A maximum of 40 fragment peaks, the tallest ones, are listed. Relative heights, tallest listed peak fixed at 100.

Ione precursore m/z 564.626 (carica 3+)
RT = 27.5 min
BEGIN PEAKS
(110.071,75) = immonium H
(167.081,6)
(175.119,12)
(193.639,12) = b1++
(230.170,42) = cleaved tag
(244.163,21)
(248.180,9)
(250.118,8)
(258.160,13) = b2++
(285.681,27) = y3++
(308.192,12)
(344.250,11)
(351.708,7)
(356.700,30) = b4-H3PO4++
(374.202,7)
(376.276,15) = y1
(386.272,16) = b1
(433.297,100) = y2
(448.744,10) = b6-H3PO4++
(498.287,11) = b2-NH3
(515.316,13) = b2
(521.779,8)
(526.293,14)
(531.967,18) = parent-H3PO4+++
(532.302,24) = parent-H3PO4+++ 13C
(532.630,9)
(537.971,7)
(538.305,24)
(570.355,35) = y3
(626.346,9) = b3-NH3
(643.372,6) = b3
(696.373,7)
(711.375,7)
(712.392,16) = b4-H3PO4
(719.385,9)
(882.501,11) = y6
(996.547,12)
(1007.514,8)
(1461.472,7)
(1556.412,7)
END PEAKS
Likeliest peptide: [TMT6plex]-REQS[Phospho]PSQHGK[TMT6plex]
How sure: 0.99
Next best: none
Molecular formula: C62[13C]8H117N20[15N]2O24P | Monoisotopic mass: 1690.8558 Da | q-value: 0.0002 | Source protein: Calmodulin-regulated spectrin-associated protein 1 (CAMSAP1, Q5T5Y3) | Stretches of unproven order: P5-Q7

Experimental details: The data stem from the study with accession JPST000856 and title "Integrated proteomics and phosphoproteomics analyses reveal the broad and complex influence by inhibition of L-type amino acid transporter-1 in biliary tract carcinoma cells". Source species: Homo sapiens. Sample details: strain: HuCCT1; material: biliary tract cancer cells; extract: IMAC phosphopeptide enrichment. Proteolysis: trypsin. Spectra were acquired on Q Exactive.